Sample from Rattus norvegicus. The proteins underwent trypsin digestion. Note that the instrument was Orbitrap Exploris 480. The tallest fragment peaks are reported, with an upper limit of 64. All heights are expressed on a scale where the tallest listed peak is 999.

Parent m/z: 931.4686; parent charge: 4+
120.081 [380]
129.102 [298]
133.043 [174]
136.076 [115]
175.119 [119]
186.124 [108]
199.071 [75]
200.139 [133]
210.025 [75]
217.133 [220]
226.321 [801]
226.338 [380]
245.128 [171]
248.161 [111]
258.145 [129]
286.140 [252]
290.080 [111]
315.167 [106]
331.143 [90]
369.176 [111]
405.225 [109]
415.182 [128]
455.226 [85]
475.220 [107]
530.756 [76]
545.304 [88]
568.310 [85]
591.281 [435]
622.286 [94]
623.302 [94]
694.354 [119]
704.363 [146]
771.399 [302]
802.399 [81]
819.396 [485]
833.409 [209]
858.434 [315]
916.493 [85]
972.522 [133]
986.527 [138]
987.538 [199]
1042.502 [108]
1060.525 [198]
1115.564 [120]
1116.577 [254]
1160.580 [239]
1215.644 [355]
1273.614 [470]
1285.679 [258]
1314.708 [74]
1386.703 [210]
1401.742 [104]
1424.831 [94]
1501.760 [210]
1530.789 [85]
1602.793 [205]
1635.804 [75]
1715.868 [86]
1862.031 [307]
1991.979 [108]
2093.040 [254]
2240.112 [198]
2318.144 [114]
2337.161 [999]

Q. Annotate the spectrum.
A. 175.12: y1 +R, 545.30: y4 +EIQ, 771.40: y6 +PE, 858.43: y7 +S, 986.53: y8 +K, 1115.56: y9 +E, 1285.68: y11 +GL, 1501.76: y13 +SE, 1602.79: y14 +T, 1715.87: y15 +L, 1991.98: y17 +EF, 2093.04: y18 +T, 2240.11: y19 +F, 2337.16: y20 +P, 286.14: b3 +DGI, 415.18: b4 +E, 819.40: b8, 530.76: b11++ +PGS, 1273.61: b13 +VN, 1386.70: b14 +I, 1160.58: y20-NH3++, 1042.50: b11-H2O, 258.15: a3, 217.13: internal-PF-CO, 245.13: internal-PF, 405.23: internal-PGHI, 455.23: internal-PGSVN, 475.22: internal-PFTE, 568.31: internal-PGSVNI, 622.29: internal-PFTEF, 120.08: Imm-F

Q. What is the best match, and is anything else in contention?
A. DGIEPGHIPGSVNIPFTEFLTSEGLEKSPEEIQR
ID confidence: high, 99%

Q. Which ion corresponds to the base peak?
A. The signal at m/z 2337.161 corresponds to y20, namely the last 20 residues (PFTEFLTSEGLEKSPEEIQR), charge 1+.

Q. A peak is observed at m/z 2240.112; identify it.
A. At m/z 2240.112: y19, corresponding to the last 19 residues (FTEFLTSEGLEKSPEEIQR), charge 1+.